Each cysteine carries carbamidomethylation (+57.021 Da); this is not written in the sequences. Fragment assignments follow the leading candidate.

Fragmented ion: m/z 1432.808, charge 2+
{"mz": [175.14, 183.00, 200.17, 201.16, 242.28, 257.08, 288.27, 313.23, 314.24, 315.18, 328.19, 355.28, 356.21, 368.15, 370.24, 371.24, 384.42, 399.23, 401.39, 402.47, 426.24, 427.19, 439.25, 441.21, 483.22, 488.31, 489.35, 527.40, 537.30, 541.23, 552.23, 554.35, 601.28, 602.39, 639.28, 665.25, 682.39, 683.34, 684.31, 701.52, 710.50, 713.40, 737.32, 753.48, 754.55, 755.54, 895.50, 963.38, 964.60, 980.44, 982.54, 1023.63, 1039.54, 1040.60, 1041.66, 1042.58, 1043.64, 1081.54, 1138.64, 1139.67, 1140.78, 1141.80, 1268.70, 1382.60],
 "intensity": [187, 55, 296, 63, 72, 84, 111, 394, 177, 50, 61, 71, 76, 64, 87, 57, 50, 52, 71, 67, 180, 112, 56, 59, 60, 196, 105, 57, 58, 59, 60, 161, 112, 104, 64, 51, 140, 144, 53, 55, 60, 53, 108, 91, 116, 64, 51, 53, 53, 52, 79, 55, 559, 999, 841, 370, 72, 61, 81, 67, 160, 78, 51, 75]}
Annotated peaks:
175.14,y1
288.27,y2
401.39,y3
488.31,y4
601.28,y5
1043.64,y9
200.17,b2
313.23,b3
426.24,b4
554.35,b5
682.39,b6
753.48,b7
183.00,b2-NH3
537.30,b5-NH3
665.25,b6-NH3
980.44,b10-H2O
What it could be:
#1 AQILQQAGTSVLAQANQVTQNVLSLLR: 0.90
Modifications: none
Molecular formula: C123H214N38O40
Intensity explained: 27%
Bonds covered: 12 of 26
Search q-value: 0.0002
Observed mass: 2863.601 Da
Order taken from the database: A1-Q2, G8-V18, T19-V22

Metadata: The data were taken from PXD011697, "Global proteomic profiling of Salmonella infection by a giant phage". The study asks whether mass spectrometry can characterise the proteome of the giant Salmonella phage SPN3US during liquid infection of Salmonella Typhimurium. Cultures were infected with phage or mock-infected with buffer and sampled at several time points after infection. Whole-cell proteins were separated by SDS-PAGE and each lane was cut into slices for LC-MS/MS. The digesting enzyme was trypsin. The experiment used Orbitrap Fusion Lumos as its mass spectrometer. Fragment masses are of low resolution, good to about 0.5 m/z.